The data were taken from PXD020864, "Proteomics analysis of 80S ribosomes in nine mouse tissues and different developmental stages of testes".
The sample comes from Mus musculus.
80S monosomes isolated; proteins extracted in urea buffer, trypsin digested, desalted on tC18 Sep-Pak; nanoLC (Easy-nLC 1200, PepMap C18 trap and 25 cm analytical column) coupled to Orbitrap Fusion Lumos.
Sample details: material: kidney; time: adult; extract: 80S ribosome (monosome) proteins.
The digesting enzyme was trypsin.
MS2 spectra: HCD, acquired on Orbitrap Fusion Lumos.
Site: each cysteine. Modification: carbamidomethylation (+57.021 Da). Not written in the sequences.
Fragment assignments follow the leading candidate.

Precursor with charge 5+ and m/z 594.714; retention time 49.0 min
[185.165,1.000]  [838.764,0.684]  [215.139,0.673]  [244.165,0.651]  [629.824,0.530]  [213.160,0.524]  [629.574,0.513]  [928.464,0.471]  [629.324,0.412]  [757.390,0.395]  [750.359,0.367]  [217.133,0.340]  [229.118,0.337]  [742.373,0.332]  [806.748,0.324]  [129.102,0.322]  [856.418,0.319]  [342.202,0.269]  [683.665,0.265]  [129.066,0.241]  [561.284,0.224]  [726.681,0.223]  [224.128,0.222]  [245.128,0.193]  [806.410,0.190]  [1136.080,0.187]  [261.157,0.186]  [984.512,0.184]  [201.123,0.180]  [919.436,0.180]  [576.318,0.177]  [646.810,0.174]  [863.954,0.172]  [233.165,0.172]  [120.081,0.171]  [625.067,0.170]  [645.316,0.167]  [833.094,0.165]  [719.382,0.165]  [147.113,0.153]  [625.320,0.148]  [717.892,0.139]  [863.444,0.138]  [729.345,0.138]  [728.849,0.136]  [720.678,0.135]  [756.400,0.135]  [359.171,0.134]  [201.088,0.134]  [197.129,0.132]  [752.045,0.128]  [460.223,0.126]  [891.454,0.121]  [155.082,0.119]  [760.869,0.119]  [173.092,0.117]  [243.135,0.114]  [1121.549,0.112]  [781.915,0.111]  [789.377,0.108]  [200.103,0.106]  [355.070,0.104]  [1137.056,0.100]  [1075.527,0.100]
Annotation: 147.113 y1 +K, 244.165 y2 +P, 645.316 y6, 742.373 y7 +P, 856.418 y8 +N, 984.512 y9 +K, 1121.549 y10 +H, 561.284 y10++, 717.892 y13++ +LSI, 781.915 y14++ +Q, 863.444 y15++ +Y, 719.382 y19+++, 1136.080 y20++ +N(deam), 806.748 y21+++ +F, 213.160 b2 +IV, 342.202 b3 +E, 129.102 y1-H2O, 185.165 a2, 120.081 immonium F, 863.954 y15++ isotope
Peptide candidates:
#1 IVEIPFN(deam)STNKYQLSIHKNPNASEPK	weak
#2 IVEIPFNSTN(deam)KYQLSIHKNPNASEPK	very weak
#3 IVEIPFNSTNKYQLSIHKNPNASEPK as its M+1 isotope	very weak
From protein: Sodium/potassium-transporting ATPase subunit alpha-1 (Atp1a1, Q8VDN2); Protein positions: 477-502; Precursor neutral mass: 2968.534 Da